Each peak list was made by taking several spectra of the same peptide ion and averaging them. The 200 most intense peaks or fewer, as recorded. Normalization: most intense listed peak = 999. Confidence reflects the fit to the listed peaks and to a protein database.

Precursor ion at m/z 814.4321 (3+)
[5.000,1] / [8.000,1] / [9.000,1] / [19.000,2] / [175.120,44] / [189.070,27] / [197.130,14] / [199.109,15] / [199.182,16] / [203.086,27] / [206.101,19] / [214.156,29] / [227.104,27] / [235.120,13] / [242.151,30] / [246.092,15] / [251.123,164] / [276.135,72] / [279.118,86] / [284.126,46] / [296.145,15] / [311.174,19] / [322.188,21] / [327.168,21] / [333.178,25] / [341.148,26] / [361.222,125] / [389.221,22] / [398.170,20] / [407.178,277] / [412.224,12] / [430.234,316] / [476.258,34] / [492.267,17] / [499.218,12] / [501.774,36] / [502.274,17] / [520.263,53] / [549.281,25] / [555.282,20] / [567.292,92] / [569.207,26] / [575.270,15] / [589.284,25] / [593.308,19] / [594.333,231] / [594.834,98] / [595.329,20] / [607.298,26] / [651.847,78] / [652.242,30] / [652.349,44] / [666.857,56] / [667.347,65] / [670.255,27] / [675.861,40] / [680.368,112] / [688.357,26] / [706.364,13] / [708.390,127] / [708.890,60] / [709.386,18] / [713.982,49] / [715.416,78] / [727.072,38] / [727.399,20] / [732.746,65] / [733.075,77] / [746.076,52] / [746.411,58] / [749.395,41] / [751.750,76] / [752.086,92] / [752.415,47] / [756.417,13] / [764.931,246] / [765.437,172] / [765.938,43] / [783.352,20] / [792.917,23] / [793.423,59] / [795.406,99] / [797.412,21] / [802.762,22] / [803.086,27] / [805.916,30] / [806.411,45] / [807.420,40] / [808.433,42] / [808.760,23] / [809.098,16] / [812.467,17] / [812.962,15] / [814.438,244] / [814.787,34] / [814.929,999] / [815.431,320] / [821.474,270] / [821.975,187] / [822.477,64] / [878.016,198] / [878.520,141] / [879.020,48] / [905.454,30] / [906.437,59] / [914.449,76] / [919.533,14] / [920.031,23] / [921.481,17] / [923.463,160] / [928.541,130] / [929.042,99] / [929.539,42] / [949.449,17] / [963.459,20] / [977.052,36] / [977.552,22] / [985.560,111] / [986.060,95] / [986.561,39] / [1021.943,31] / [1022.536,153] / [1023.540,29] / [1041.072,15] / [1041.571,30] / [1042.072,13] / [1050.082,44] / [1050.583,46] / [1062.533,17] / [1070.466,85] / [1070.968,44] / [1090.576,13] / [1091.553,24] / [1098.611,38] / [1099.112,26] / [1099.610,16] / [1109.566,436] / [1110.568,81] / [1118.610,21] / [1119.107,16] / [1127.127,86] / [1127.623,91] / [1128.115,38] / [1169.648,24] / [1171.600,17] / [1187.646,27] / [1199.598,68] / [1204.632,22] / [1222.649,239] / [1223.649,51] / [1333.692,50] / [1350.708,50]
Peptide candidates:
1) GMGPENTLILIDGKPVSSRN[+0.9840]SVR	0.99
Calculated mass: 2440.2744 Da
Taxon: Escherichia coli
Order taken from the database: G1-M2, G13-K14, P15-V16, S17-N20, S21-V22
Interpreted peaks: [(175.120, "y1"), (361.222, "y3"), (806.411, "y7"), (501.774, "y9++"), (594.333, "y11++"), (651.847, "y12++"), (708.390, "y13++"), (764.931, "y14++"), (821.474, "y15++"), (878.016, "y16++"), (928.541, "y17++"), (985.560, "y18++"), (1050.082, "y19++"), (1098.611, "y20++"), (732.746, "y20+++"), (1127.127, "y21++"), (751.750, "y21+++"), (189.070, "b2"), (246.092, "b3"), (1169.648, "y11-H2O"), (756.417, "y14-NH3++"), (812.467, "y15-H2O++"), (919.533, "y17-H2O++"), (920.031, "y17-NH3++"), (977.052, "y18-NH3++"), (1041.571, "y19-NH3++"), (1118.610, "y21-NH3++"), (569.207, "b6-NH3"), (670.255, "b7-NH3"), (808.433, "parent-H2O+++"), (814.438, "parent+++"), (284.126, "int GPE"), (341.148, "int PEN"), (398.170, "int GPEN"), (555.282, "int PENTL"), (502.274, "y9++ iso1"), (594.834, "y11++ iso1"), (595.329, "y11++ iso2"), (652.349, "y12++ iso1"), (708.890, "y13++ iso1"), (709.386, "y13++ iso2"), (733.075, "y20+++ iso1"), (752.086, "y21+++ iso1"), (752.415, "y21+++ iso2"), (765.437, "y14++ iso1"), (765.938, "y14++ iso2"), (807.420, "y7 iso1"), (808.760, "parent-H2O+++ iso1"), (809.098, "parent-H2O+++ iso2"), (812.962, "y15-H2O++ iso1"), (821.975, "y15++ iso1"), (822.477, "y15++ iso2"), (878.520, "y16++ iso1"), (879.020, "y16++ iso2"), (929.042, "y17++ iso1"), (929.539, "y17++ iso2"), (977.552, "y18-NH3++ iso1"), (986.060, "y18++ iso1"), (986.561, "y18++ iso2"), (1042.072, "y19-NH3++ iso1"), (1050.583, "y19++ iso1"), (1099.112, "y20++ iso1"), (1099.610, "y20++ iso2"), (1119.107, "y21-NH3++ iso1"), (1127.623, "y21++ iso1"), (1128.115, "y21++ iso2")]

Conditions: Sample from Escherichia coli. Spectra were acquired by HCD fragmentation.